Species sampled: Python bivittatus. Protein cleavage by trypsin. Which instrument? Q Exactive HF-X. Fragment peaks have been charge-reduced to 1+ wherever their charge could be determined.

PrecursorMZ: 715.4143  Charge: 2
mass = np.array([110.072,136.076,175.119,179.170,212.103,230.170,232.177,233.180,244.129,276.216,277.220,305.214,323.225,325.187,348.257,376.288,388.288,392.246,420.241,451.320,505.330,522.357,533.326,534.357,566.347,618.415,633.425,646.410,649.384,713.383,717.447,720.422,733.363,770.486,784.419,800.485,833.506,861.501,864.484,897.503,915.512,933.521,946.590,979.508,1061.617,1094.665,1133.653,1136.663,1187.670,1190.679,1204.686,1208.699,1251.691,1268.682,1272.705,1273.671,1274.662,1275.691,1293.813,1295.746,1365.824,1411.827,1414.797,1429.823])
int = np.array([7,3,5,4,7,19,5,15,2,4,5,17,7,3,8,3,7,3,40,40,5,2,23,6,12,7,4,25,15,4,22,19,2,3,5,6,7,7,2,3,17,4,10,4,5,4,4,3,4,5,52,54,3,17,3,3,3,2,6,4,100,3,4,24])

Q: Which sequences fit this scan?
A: (+304.21)-DLLAM(+15.99)DK(+304.21)
Confidence: 99%
Competing matches: none

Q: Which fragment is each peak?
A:
305.214	intact tag
392.246	a1
420.241	b1
451.320	y1
505.330	a2
533.326	b2
566.347	y2
618.415	a3
646.410	b3
649.384	y3-64
713.383	y3
717.447	b4
720.422	y4-64
784.419	y4
800.485	b5-64
833.506	y5-64
864.484	b5
897.503	y5
915.512	b6-64
946.590	y6-64
979.508	b6
1429.823	p

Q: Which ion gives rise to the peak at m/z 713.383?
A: mz=713.383; ion=y3; description=the last 3 residues (MDK), charge 1+

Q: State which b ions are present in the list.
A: b1, b2, b3, b4, b5 and b6.

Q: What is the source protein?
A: Dysferlin (DYSF, A0A9F2N8G5), residues 1157 to 1163.